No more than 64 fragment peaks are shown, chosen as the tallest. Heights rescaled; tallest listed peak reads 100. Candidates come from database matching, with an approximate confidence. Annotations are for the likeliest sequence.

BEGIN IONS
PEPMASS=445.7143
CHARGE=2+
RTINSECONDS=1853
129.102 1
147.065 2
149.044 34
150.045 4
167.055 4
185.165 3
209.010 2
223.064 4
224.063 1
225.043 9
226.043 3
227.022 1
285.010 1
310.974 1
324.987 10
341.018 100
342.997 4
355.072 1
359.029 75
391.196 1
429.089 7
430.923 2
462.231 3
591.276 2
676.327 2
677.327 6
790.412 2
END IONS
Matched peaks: 391.196 y3+ | 462.231 y4+ | 591.276 y5+
Ranked matches:
1. EGLEASER (confidence 90%)
Elemental formula: C35H59N11O16 | Calculated monoisotopic mass: 889.4141 Da | Error: -0.1 ppm | Share of listed intensity explained: 2% | Bond coverage: 3 of 7 | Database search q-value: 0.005

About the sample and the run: organism=Arabidopsis thaliana. Digested with trypsin. The data come from LTQ Orbitrap.